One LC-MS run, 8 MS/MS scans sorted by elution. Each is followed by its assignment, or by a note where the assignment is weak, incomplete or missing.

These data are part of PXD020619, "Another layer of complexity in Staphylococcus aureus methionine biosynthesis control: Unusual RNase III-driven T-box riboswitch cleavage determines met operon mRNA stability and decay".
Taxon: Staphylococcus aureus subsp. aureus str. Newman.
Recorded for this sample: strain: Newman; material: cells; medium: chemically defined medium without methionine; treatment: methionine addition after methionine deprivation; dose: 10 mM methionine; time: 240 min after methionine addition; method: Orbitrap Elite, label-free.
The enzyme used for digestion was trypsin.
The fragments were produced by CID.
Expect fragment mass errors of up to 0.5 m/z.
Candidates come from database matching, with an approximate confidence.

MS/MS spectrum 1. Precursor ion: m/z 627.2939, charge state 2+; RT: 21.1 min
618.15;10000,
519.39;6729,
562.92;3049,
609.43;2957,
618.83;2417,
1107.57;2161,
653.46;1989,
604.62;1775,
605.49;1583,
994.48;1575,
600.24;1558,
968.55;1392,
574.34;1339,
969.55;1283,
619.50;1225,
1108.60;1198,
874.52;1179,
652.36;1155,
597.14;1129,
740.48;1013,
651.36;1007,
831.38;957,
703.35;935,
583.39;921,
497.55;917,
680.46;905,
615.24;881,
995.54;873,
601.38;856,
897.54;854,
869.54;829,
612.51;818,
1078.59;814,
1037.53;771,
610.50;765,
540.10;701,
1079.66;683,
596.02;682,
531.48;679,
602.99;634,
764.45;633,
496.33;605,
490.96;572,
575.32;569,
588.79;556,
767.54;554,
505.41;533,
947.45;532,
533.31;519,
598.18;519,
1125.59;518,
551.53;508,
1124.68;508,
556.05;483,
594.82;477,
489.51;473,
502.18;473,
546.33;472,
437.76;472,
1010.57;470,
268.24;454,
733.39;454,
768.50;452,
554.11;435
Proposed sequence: SEYH(cam)EQYLK - more likely than not, 75%
Interpreted peaks:
618.15;10000 <parent-H2O(2+)>,
519.39;6729 <y7(2+)>,
562.92;3049 <n/a>,
609.43;2957 <n/a>,
618.83;2417 <n/a>,
1107.57;2161 <b8>,
653.46;1989 <n/a>,
604.62;1775 <n/a>,
605.49;1583 <n/a>,
994.48;1575 <b7>,
600.24;1558 <n/a>,
968.55;1392 <n/a>,
574.34;1339 <b4>,
969.55;1283 <n/a>,
619.50;1225 <n/a>,
1108.60;1198 <b8 iso1>,
874.52;1179 <y6>,
652.36;1155 <n/a>,
597.14;1129 <n/a>,
740.48;1013 <n/a>,
651.36;1007 <n/a>,
831.38;957 <b6>,
703.35;935 <b5>,
583.39;921 <n/a>,
497.55;917 <n/a>,
680.46;905 <y5>,
615.24;881 <n/a>,
995.54;873 <b7 iso1>,
601.38;856 <n/a>,
897.54;854 <n/a>,
869.54;829 <n/a>,
612.51;818 <n/a>,
1078.59;814 <n/a>,
1037.53;771 <y7>,
610.50;765 <n/a>,
540.10;701 <n/a>,
1079.66;683 <n/a>,
596.02;682 <n/a>,
531.48;679 <n/a>,
602.99;634 <n/a>,
764.45;633 <n/a>,
496.33;605 <n/a>,
490.96;572 <n/a>,
575.32;569 <b4 iso1>,
588.79;556 <n/a>,
767.54;554 <n/a>,
505.41;533 <n/a>,
947.45;532 <n/a>,
533.31;519 <n/a>,
598.18;519 <n/a>,
1125.59;518 <n/a>,
551.53;508 <y4>,
1124.68;508 <n/a>,
556.05;483 <n/a>,
594.82;477 <n/a>,
489.51;473 <n/a>,
502.18;473 <n/a>,
546.33;472 <a4>,
437.76;472 <y6(2+)>,
1010.57;470 <n/a>,
268.24;454 <n/a>,
733.39;454 <n/a>,
768.50;452 <n/a>,
554.11;435 <n/a>

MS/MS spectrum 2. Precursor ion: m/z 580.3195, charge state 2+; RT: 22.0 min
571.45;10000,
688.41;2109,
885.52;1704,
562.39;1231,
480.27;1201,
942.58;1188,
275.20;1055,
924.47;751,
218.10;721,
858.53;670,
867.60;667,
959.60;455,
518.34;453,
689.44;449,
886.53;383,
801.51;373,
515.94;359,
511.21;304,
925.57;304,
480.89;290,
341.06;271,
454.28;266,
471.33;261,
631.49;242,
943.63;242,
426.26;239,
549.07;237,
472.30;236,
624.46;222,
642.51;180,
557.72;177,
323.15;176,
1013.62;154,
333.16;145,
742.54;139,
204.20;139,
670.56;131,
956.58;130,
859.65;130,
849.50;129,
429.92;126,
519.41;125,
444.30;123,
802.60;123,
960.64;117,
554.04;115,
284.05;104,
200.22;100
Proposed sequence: no peptide assigned

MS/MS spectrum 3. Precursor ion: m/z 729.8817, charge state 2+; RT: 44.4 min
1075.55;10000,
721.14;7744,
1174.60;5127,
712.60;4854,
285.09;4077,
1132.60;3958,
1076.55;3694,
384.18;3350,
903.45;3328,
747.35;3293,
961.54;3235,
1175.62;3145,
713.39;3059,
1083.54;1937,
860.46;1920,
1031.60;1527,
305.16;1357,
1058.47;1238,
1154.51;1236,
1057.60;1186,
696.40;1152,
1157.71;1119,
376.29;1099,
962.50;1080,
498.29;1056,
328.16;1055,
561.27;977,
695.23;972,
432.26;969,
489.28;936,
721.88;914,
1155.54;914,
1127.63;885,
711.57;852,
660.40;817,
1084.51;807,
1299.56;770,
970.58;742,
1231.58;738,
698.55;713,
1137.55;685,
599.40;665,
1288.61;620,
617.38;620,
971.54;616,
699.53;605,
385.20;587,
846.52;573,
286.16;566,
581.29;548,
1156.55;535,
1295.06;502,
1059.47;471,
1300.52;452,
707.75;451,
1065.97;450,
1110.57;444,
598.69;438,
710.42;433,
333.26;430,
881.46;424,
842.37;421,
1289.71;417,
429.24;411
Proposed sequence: (cam)-INVNTENQIASAK - highly likely, 85%
Modifications: carbamidomethylation on the N-terminus; Monoisotopic mass: 1457.7474 Da; Error: +1.0 ppm; Explained intensity: 61%; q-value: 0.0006
Interpreted peaks:
1075.55;10000 <y10>,
721.14;7744 <parent-H2O(2+)>,
1174.60;5127 <y11>,
712.60;4854 <n/a>,
285.09;4077 <b2>,
1132.60;3958 <n/a>,
1076.55;3694 <y10 iso1>,
384.18;3350 <b3>,
903.45;3328 <n/a>,
747.35;3293 <n/a>,
961.54;3235 <y9>,
1175.62;3145 <y11 iso1>,
713.39;3059 <n/a>,
1083.54;1937 <b9>,
860.46;1920 <y8>,
1031.60;1527 <n/a>,
305.16;1357 <y3>,
1058.47;1238 <y10-NH3>,
1154.51;1236 <b10>,
1057.60;1186 <y10-H2O>,
696.40;1152 <n/a>,
1157.71;1119 <n/a>,
376.29;1099 <y4>,
962.50;1080 <y9 iso1>,
498.29;1056 <b4>,
328.16;1055 <n/a>,
561.27;977 <n/a>,
695.23;972 <n/a>,
432.26;969 <n/a>,
489.28;936 <y5>,
721.88;914 <n/a>,
1155.54;914 <b10 iso1>,
1127.63;885 <n/a>,
711.57;852 <n/a>,
660.40;817 <n/a>,
1084.51;807 <b9 iso1>,
1299.56;770 <n/a>,
970.58;742 <b8>,
1231.58;738 <n/a>,
698.55;713 <n/a>,
1137.55;685 <b10-NH3>,
599.40;665 <n/a>,
1288.61;620 <y12>,
617.38;620 <y6>,
971.54;616 <n/a>,
699.53;605 <n/a>,
385.20;587 <b3 iso1>,
846.52;573 <n/a>,
286.16;566 <n/a>,
581.29;548 <b5-H2O>,
1156.55;535 <n/a>,
1295.06;502 <n/a>,
1059.47;471 <y10-NH3 iso1>,
1300.52;452 <n/a>,
707.75;451 <n/a>,
1065.97;450 <n/a>,
1110.57;444 <n/a>,
598.69;438 <n/a>,
710.42;433 <b6-H2O>,
333.26;430 <n/a>,
881.46;424 <n/a>,
842.37;421 <b7>,
1289.71;417 <y12 iso1>,
429.24;411 <n/a>

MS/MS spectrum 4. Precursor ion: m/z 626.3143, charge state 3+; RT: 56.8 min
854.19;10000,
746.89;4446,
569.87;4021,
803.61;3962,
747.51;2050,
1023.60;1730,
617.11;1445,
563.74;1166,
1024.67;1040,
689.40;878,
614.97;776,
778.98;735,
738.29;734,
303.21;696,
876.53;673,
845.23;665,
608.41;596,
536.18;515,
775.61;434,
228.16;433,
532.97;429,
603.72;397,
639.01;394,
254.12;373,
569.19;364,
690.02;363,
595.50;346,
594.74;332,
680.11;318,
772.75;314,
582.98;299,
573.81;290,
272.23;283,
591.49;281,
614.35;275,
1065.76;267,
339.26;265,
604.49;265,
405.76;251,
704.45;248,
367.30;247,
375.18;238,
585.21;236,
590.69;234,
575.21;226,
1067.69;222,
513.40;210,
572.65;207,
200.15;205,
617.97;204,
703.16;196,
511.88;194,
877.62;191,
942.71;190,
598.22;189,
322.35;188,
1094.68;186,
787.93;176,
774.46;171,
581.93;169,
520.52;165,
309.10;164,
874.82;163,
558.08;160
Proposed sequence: GITIN(deam)TSHIEYQTDKR - highly likely, 85%
Modifications: deamidation on N5; Monoisotopic mass: 1875.9327 Da; Error: -6.2 ppm; Explained intensity: 56%
Interpreted peaks:
854.19;10000 <y14(2+)>,
746.89;4446 <y12(2+)>,
569.87;4021 <y14(3+)>,
803.61;3962 <y13(2+)>,
747.51;2050 <n/a>,
1023.60;1730 <n/a>,
617.11;1445 <n/a>,
563.74;1166 <y14-H2O(3+)>,
1024.67;1040 <n/a>,
689.40;878 <y11(2+)>,
614.97;776 <n/a>,
778.98;735 <n/a>,
738.29;734 <n/a>,
303.21;696 <y2>,
876.53;673 <n/a>,
845.23;665 <n/a>,
608.41;596 <n/a>,
536.18;515 <n/a>,
775.61;434 <n/a>,
228.16;433 <n/a>,
532.97;429 <n/a>,
603.72;397 <n/a>,
639.01;394 <y10(2+)>,
254.12;373 <b3-H2O>,
569.19;364 <n/a>,
690.02;363 <n/a>,
595.50;346 <y9(2+)>,
594.74;332 <n/a>,
680.11;318 <n/a>,
772.75;314 <n/a>,
582.98;299 <n/a>,
573.81;290 <n/a>,
272.23;283 <b3>,
591.49;281 <n/a>,
614.35;275 <n/a>,
1065.76;267 <n/a>,
339.26;265 <n/a>,
604.49;265 <n/a>,
405.76;251 <n/a>,
704.45;248 <n/a>,
367.30;247 <b4-H2O>,
375.18;238 <n/a>,
585.21;236 <n/a>,
590.69;234 <n/a>,
575.21;226 <n/a>,
1067.69;222 <b10>,
513.40;210 <n/a>,
572.65;207 <n/a>,
200.15;205 <n/a>,
617.97;204 <n/a>,
703.16;196 <n/a>,
511.88;194 <n/a>,
877.62;191 <n/a>,
942.71;190 <n/a>,
598.22;189 <n/a>,
322.35;188 <n/a>,
1094.68;186 <n/a>,
787.93;176 <n/a>,
774.46;171 <n/a>,
581.93;169 <n/a>,
520.52;165 <n/a>,
309.10;164 <n/a>,
874.82;163 <n/a>,
558.08;160 <n/a>

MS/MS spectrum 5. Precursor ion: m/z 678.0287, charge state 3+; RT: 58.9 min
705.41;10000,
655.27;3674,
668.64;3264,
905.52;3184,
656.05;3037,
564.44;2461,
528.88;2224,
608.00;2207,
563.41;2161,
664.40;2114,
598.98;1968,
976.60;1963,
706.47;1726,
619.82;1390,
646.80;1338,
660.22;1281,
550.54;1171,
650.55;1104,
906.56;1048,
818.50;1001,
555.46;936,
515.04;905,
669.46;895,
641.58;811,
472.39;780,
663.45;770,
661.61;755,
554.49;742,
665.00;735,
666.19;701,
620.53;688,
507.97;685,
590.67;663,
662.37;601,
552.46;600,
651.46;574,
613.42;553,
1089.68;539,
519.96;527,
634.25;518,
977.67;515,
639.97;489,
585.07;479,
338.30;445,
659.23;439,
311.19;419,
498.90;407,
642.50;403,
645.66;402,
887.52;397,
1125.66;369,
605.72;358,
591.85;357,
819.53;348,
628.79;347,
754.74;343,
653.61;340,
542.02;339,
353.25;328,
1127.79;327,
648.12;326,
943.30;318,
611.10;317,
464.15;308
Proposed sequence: (cam)-RPKPDYELASIPTVSSSK - less likely, 30%; alternatively RPK(cam)PDYELASIPTVSSSK - less likely, 5%
Localization is not certain.
Interpreted peaks under the best match:
705.41;10000 <y7>,
655.27;3674 <b11-H2O(2+)>,
668.64;3264 <n/a>,
905.52;3184 <y9>,
656.05;3037 <n/a>,
564.44;2461 <b9(2+)>,
528.88;2224 <b8(2+)>,
608.00;2207 <b10(2+)>,
563.41;2161 <n/a>,
664.40;2114 <b11(2+)>,
598.98;1968 <b10-H2O(2+)>,
976.60;1963 <y10>,
706.47;1726 <y7 iso1>,
619.82;1390 <n/a>,
646.80;1338 <n/a>,
660.22;1281 <n/a>,
550.54;1171 <n/a>,
650.55;1104 <n/a>,
906.56;1048 <y9 iso1>,
818.50;1001 <y8>,
555.46;936 <b9-H2O(2+)>,
515.04;905 <n/a>,
669.46;895 <n/a>,
641.58;811 <n/a>,
472.39;780 <n/a>,
663.45;770 <n/a>,
661.61;755 <n/a>,
554.49;742 <n/a>,
665.00;735 <n/a>,
666.19;701 <n/a>,
620.53;688 <n/a>,
507.97;685 <n/a>,
590.67;663 <n/a>,
662.37;601 <n/a>,
552.46;600 <n/a>,
651.46;574 <n/a>,
613.42;553 <n/a>,
1089.68;539 <y11>,
519.96;527 <n/a>,
634.25;518 <n/a>,
977.67;515 <y10 iso1>,
639.97;489 <n/a>,
585.07;479 <n/a>,
338.30;445 <n/a>,
659.23;439 <n/a>,
311.19;419 <b2>,
498.90;407 <n/a>,
642.50;403 <n/a>,
645.66;402 <n/a>,
887.52;397 <y9-H2O>,
1125.66;369 <n/a>,
605.72;358 <n/a>,
591.85;357 <n/a>,
819.53;348 <y8 iso1>,
628.79;347 <n/a>,
754.74;343 <n/a>,
653.61;340 <n/a>,
542.02;339 <n/a>,
353.25;328 <y7(2+)>,
1127.79;327 <n/a>,
648.12;326 <n/a>,
943.30;318 <n/a>,
611.10;317 <n/a>,
464.15;308 <n/a>

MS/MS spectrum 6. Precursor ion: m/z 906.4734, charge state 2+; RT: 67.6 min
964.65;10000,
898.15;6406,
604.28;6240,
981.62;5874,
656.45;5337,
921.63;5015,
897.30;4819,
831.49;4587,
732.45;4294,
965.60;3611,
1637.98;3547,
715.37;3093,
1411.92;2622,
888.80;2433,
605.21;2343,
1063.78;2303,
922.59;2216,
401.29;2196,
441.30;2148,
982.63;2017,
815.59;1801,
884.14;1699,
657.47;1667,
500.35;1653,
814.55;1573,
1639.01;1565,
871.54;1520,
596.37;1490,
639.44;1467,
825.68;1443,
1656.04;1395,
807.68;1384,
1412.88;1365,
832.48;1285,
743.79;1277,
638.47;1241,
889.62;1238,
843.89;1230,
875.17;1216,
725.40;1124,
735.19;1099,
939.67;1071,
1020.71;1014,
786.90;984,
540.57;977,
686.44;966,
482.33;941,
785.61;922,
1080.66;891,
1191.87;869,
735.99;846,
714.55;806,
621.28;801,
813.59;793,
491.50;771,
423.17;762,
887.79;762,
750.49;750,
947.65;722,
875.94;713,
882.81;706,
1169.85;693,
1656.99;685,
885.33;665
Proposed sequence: (+26)-VGGSNYQVPVEVRPER - highly likely, 90%
Modifications: an acetaldehyde adduct on the N-terminus; Monoisotopic mass: 1810.9326 Da; Error: -0.2 ppm; Explained intensity: 51%; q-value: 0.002
Interpreted peaks:
964.65;10000 <n/a>,
898.15;6406 <n/a>,
604.28;6240 <b6>,
981.62;5874 <y8>,
656.45;5337 <y5>,
921.63;5015 <n/a>,
897.30;4819 <parent-H2O(2+)>,
831.49;4587 <b8>,
732.45;4294 <b7>,
965.60;3611 <n/a>,
1637.98;3547 <b15>,
715.37;3093 <b7-NH3>,
1411.92;2622 <b13>,
888.80;2433 <n/a>,
605.21;2343 <b6 iso1>,
1063.78;2303 <n/a>,
922.59;2216 <n/a>,
401.29;2196 <y3>,
441.30;2148 <b5>,
982.63;2017 <y8 iso1>,
815.59;1801 <y14(2+)>,
884.14;1699 <n/a>,
657.47;1667 <y5 iso1>,
500.35;1653 <n/a>,
814.55;1573 <n/a>,
1639.01;1565 <b15 iso1>,
871.54;1520 <n/a>,
596.37;1490 <n/a>,
639.44;1467 <y5-NH3>,
825.68;1443 <n/a>,
1656.04;1395 <n/a>,
807.68;1384 <n/a>,
1412.88;1365 <b13 iso1>,
832.48;1285 <b8 iso1>,
743.79;1277 <n/a>,
638.47;1241 <y5-H2O>,
889.62;1238 <n/a>,
843.89;1230 <n/a>,
875.17;1216 <n/a>,
725.40;1124 <n/a>,
735.19;1099 <n/a>,
939.67;1071 <n/a>,
1020.71;1014 <n/a>,
786.90;984 <y13(2+)>,
540.57;977 <n/a>,
686.44;966 <y11(2+)>,
482.33;941 <y8-H2O(2+)>,
785.61;922 <y6>,
1080.66;891 <y9>,
1191.87;869 <n/a>,
735.99;846 <n/a>,
714.55;806 <n/a>,
621.28;801 <n/a>,
813.59;793 <b8-H2O>,
491.50;771 <y8(2+)>,
423.17;762 <b5-H2O>,
887.79;762 <n/a>,
750.49;750 <n/a>,
947.65;722 <n/a>,
875.94;713 <n/a>,
882.81;706 <n/a>,
1169.85;693 <n/a>,
1656.99;685 <n/a>,
885.33;665 <n/a>

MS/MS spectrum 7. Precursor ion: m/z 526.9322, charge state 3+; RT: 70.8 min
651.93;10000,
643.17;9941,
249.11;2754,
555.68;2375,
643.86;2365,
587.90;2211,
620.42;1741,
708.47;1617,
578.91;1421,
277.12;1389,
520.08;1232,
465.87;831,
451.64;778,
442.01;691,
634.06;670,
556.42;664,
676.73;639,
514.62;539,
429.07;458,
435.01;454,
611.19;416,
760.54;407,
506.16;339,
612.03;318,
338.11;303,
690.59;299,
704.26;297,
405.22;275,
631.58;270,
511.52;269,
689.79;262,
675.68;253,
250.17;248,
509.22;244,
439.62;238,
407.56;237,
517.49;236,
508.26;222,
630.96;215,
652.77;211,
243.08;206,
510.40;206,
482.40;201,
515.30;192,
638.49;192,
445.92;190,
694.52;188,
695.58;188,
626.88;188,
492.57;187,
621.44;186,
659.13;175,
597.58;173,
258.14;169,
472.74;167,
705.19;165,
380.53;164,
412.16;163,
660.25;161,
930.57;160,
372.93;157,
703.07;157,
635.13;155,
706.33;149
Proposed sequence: YLQEN(deam)GIESHFIK - highly likely, 95%
Modifications: deamidation on N5; Monoisotopic mass: 1577.7726 Da; Error: +1.4 ppm; Explained intensity: 56%; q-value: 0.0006
Interpreted peaks:
651.93;10000 <y11(2+)>,
643.17;9941 <y11-H2O(2+) or y11-NH3(2+)>,
249.11;2754 <a2>,
555.68;2375 <n/a>,
643.86;2365 <n/a>,
587.90;2211 <y10(2+)>,
620.42;1741 <n/a>,
708.47;1617 <n/a>,
578.91;1421 <y10-H2O(2+)>,
277.12;1389 <b2>,
520.08;1232 <n/a>,
465.87;831 <y8(2+) or b8-H2O(2+)>,
451.64;778 <n/a>,
442.01;691 <n/a>,
634.06;670 <n/a>,
556.42;664 <n/a>,
676.73;639 <n/a>,
514.62;539 <n/a>,
429.07;458 <n/a>,
435.01;454 <n/a>,
611.19;416 <n/a>,
760.54;407 <y6>,
506.16;339 <n/a>,
612.03;318 <n/a>,
338.11;303 <n/a>,
690.59;299 <n/a>,
704.26;297 <n/a>,
405.22;275 <b3>,
631.58;270 <n/a>,
511.52;269 <n/a>,
689.79;262 <n/a>,
675.68;253 <n/a>,
250.17;248 <n/a>,
509.22;244 <n/a>,
439.62;238 <n/a>,
407.56;237 <n/a>,
517.49;236 <n/a>,
508.26;222 <n/a>,
630.96;215 <n/a>,
652.77;211 <n/a>,
243.08;206 <n/a>,
510.40;206 <n/a>,
482.40;201 <n/a>,
515.30;192 <n/a>,
638.49;192 <n/a>,
445.92;190 <n/a>,
694.52;188 <n/a>,
695.58;188 <n/a>,
626.88;188 <n/a>,
492.57;187 <n/a>,
621.44;186 <n/a>,
659.13;175 <n/a>,
597.58;173 <n/a>,
258.14;169 <n/a>,
472.74;167 <n/a>,
705.19;165 <n/a>,
380.53;164 <n/a>,
412.16;163 <n/a>,
660.25;161 <n/a>,
930.57;160 <n/a>,
372.93;157 <n/a>,
703.07;157 <n/a>,
635.13;155 <n/a>,
706.33;149 <n/a>

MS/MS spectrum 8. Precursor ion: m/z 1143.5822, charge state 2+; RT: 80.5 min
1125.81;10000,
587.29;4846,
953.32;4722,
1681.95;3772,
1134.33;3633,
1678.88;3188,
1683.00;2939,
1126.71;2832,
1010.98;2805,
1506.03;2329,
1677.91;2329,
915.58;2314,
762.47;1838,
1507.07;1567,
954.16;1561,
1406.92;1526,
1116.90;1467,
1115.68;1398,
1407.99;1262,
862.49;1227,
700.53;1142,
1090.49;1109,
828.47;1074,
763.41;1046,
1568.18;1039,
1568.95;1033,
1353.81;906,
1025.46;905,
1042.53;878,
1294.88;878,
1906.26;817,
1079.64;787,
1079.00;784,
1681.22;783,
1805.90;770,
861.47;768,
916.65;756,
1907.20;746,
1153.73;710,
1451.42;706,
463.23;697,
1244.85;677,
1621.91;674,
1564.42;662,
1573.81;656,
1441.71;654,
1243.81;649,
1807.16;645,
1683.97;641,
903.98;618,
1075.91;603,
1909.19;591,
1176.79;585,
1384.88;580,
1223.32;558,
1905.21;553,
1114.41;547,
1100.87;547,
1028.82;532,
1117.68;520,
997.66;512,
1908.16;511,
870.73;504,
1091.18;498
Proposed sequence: QHDVKGDVYQSLSQLPESVR at M+1 - highly likely, 90%; alternatively QHDVKGDVYQ(deam)SLSQLPESVR - less likely, 5%
Deamidation and a 13C precursor both add about 1 Da.
Modifications: none; Monoisotopic mass: 2284.1448 Da; Explained intensity: 55%; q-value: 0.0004
Interpreted peaks under the best match:
1125.81;10000 <n/a>,
587.29;4846 <y5>,
953.32;4722 <y17(2+)>,
1681.95;3772 <b15-NH3>,
1134.33;3633 <parent-H2O(2+)>,
1678.88;3188 <n/a>,
1683.00;2939 <b15-NH3 iso1>,
1126.71;2832 <n/a>,
1010.98;2805 <y18(2+)>,
1506.03;2329 <y13>,
1677.91;2329 <y15>,
915.58;2314 <y8>,
762.47;1838 <b7-H2O>,
1507.07;1567 <y13 iso1>,
954.16;1561 <n/a>,
1406.92;1526 <y12>,
1116.90;1467 <n/a>,
1115.68;1398 <y10>,
1407.99;1262 <y12 iso1>,
862.49;1227 <b8-NH3>,
700.53;1142 <y6>,
1090.49;1109 <n/a>,
828.47;1074 <y7>,
763.41;1046 <n/a>,
1568.18;1039 <n/a>,
1568.95;1033 <n/a>,
1353.81;906 <b12-NH3>,
1025.46;905 <b9-NH3>,
1042.53;878 <b9>,
1294.88;878 <n/a>,
1906.26;817 <n/a>,
1079.64;787 <n/a>,
1079.00;784 <n/a>,
1681.22;783 <n/a>,
1805.90;770 <y16>,
861.47;768 <b8-H2O>,
916.65;756 <y8 iso1>,
1907.20;746 <n/a>,
1153.73;710 <b10-NH3>,
1451.42;706 <n/a>,
463.23;697 <b4-NH3>,
1244.85;677 <n/a>,
1621.91;674 <n/a>,
1564.42;662 <n/a>,
1573.81;656 <n/a>,
1441.71;654 <n/a>,
1243.81;649 <y11>,
1807.16;645 <n/a>,
1683.97;641 <n/a>,
903.98;618 <n/a>,
1075.91;603 <n/a>,
1909.19;591 <n/a>,
1176.79;585 <n/a>,
1384.88;580 <n/a>,
1223.32;558 <n/a>,
1905.21;553 <y17>,
1114.41;547 <n/a>,
1100.87;547 <n/a>,
1028.82;532 <y9>,
1117.68;520 <n/a>,
997.66;512 <n/a>,
1908.16;511 <n/a>,
870.73;504 <n/a>,
1091.18;498 <n/a>